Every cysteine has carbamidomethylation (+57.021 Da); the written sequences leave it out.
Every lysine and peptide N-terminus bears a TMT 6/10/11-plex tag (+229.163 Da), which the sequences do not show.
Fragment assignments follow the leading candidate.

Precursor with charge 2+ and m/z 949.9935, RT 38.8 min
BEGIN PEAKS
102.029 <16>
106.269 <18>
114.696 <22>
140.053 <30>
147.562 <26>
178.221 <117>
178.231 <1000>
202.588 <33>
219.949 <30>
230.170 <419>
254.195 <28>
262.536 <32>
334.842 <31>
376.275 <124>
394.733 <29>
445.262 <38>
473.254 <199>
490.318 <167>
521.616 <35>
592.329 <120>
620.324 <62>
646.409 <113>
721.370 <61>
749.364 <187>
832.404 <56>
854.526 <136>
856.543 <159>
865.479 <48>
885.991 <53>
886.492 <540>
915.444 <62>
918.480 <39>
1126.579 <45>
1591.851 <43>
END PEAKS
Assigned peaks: 376.28 [y1] | 490.32 [y2] | 646.41 [y4] | 856.54 [y6] | 473.25 [b3] | 620.32 [b4] | 749.36 [b5] | 832.40 [b6-CH4SO] | 445.26 [a3] | 592.33 [a4] | 721.37 [a5] | 230.17 [cleaved tag]
Interpretation: GGEFEM(ox)M(ox)PLGVNK
Chance of being right: 0.99
Mods: oxidation on M6 and oxidation on M7; Chemical formula: C77[13C]8H137N17[15N]2O25S2; Calculated mass: 1897.9684 Da; Protein match: Murinoglobulin-1 (Mug1, Q03626); Protein positions: 710-722; Protein's organism: Rattus norvegicus; Observed mass: 1897.972 Da; Stretches of unproven order: G1-E3, P8-L9, G10-V11

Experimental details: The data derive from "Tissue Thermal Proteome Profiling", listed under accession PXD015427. The analysed material came from Rattus norvegicus. Proteolysis: trypsin. The measurements used Q Exactive as the mass spectrometer and HCD for fragmentation.